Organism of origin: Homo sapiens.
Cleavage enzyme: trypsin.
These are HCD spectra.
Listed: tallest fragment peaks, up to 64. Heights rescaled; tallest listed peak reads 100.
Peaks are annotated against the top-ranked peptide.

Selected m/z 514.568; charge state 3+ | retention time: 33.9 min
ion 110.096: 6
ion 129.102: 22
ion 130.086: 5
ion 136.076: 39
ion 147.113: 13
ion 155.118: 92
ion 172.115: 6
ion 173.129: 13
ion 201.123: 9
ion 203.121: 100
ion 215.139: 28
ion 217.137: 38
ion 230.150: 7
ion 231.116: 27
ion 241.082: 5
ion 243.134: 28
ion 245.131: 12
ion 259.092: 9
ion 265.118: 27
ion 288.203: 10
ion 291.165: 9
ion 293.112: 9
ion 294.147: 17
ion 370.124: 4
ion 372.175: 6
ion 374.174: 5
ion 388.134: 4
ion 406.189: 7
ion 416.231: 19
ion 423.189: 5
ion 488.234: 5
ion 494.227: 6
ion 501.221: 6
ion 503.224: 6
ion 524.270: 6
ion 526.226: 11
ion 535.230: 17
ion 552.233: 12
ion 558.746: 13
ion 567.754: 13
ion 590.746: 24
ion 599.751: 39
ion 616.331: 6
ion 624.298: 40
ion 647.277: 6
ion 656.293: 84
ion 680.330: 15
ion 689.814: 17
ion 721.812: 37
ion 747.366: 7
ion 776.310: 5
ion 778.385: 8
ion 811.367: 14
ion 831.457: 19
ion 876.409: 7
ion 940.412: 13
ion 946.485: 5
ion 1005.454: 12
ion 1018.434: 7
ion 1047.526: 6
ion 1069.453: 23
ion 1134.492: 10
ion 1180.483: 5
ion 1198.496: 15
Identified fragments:
129.102,y1-H2O
130.086,y1-NH3
147.113,y1
203.121,a2
215.139,int. IE-CO
217.137,int. MI-CO
230.150,y2-CH4SO
231.116,b2
241.082,int. EE-H2O
243.134,int. IE
245.131,int. MI
259.092,int. EE
294.147,y2
370.124,int. EEE-H2O
372.175,int. IEE
374.174,int. MIE
388.134,int. EEE
406.189,y6^2+
423.189,y3
488.234,y4-CH4SO
501.221,int. IEEE
526.226,y8-H2O^2+
535.230,y8^2+
552.233,y4
567.754,y9-CH4SO^2+
590.746,y9-H2O^2+
599.751,y9^2+
616.331,y5-CH4SO
624.298,y10-CH4SO^2+
656.293,y10^2+
680.330,y5
689.814,y11-CH4SO^2+
721.812,y11^2+
747.366,y6-CH4SO
811.367,y6
876.409,y7-CH4SO
940.412,y7
1005.454,y8-CH4SO
1069.453,y8
1134.492,y9-CH4SO
1180.483,y9-H2O
1198.496,y9
Match: VMIEEEMKEEM(ox)K - secure
PTMs: oxidation on M11; Elemental formula: C63H108N14O24S3; Calculated mass: 1540.6823 Da; Share of listed intensity explained: 70%; Cleavages seen: 11 of 11; Protein's organism: Homo sapiens; Neutral mass: 1540.682 Da; Residues whose order the peaks leave open: none